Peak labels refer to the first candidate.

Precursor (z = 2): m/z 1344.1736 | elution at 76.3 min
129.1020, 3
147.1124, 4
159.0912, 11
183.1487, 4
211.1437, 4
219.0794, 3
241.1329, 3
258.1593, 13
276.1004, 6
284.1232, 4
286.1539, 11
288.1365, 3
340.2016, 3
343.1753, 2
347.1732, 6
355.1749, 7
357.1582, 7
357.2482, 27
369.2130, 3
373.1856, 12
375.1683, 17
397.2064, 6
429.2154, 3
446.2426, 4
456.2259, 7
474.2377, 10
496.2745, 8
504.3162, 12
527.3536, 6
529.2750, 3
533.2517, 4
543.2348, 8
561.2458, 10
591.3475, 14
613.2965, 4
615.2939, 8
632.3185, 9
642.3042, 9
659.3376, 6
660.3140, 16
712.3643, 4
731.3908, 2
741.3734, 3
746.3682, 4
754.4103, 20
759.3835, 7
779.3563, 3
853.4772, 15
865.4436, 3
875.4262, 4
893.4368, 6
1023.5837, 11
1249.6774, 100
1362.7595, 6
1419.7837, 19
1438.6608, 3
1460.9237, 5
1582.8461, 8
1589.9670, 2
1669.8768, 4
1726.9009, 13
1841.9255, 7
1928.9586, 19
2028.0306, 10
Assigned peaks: 147.11 = y1 +K, 357.25 = y3 +PI, 504.32 = y4 +F, 591.35 = y5 +S, 754.41 = y6 +Y, 853.48 = y7 +V, 1023.58 = y9 +GI, 1249.68 = y11 +PE, 1362.76 = y12 +I, 1419.78 = y13 +G, 1582.85 = y14 +Y, 1669.88 = y15 +S, 1726.90 = y16 +G, 1841.93 = y17 +D, 1928.96 = y18 +S, 2028.03 = y19 +V, 286.15 = b2 +WV, 373.19 = b3 +S, 561.25 = b5 +MG, 660.31 = b6 +V, 759.38 = b7 +V, 1438.66 = b14, 129.10 = y1-H2O, 355.17 = b3-H2O, 543.23 = b5-H2O, 642.30 = b6-H2O, 741.37 = b7-H2O, 258.16 = a2, 533.25 = a5, 632.32 = a6, 731.39 = a7, 183.15 = int. IP-CO, 211.14 = int. IP, 219.08 = int. SM, 276.10 = int. SMG, 284.12 = int. PEG, 288.14 = int. MGV, 375.17 = int. VSMG, 397.21 = int. GIPE, 496.27 = int. PEGIV, 659.34 = int. PEGIVY, 159.09 = immonium W
Likeliest peptide: WVSMGVVSDGSYGIPEGIVYSFPIK, probability 99%
Modified residues: none; Molecular formula: C126H187N27O36S; Theoretical neutral mass: 2686.3353 Da; Precursor error: -1.0 ppm; Share of listed intensity explained: 83%; Bond coverage: 19 of 24; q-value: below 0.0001; Precursor neutral mass: 2686.333 Da; Residues whose order the peaks leave open: W1-V2, M4-G5, P15-E16, G17-I18, P23-I24

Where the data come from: Sampled organism(s): Actinia fragacea. Protein cleavage by trypsin. Which instrument? Q Exactive HF.